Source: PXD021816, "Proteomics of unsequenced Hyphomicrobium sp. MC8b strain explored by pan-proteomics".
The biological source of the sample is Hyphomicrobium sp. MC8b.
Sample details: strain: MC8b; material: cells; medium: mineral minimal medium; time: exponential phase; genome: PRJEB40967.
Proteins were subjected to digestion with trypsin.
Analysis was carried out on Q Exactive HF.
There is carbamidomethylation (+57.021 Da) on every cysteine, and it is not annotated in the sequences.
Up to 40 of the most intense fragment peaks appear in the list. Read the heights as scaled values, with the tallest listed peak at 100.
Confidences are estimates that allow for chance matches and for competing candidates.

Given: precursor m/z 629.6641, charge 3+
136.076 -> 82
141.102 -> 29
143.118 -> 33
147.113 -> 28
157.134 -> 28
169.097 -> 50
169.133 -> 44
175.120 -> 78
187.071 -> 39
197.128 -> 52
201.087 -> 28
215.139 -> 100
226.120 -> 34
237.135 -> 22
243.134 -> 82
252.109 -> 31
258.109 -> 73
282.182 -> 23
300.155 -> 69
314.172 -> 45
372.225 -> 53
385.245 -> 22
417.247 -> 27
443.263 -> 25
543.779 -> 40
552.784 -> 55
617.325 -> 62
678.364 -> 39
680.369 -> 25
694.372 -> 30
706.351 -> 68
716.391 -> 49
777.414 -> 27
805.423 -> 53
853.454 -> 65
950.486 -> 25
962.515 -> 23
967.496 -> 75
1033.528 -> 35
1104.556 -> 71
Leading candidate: AGELEALVHNHVAELER
Confidence in the match: confident, 99%
Other contenders: none in contention
Modifications: none
Elemental formula: C81H131N25O27
Calculated monoisotopic mass: 1885.9646 Da
Error: +3.1 ppm
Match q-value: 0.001
Protein: Apolipoprotein A1/A4/E domain-containing protein (SAMN04488557_3734, A0A1I7NVF7)
Order not shown by the fragments: A1-E3, L4-E5, A6-V8, A13-E14, L15-E16
Labelled peaks:
y1	175.120
y3	417.247
y5	617.325
y6	716.391
y7	853.454
y8	967.496
y9	1104.556
y9²⁺	552.784
y12²⁺	694.372
b3	258.109
y9-H2O²⁺	543.779
internal-GEL	300.155
internal-LEA	314.172
Looks chimeric with: RYESGIVLDPVTIAPQK, charge 3, m/z 629.35; its peaks: y1 147.113, y3 372.225, y4 443.263, b6 706.351, b7 805.423, b9 1033.528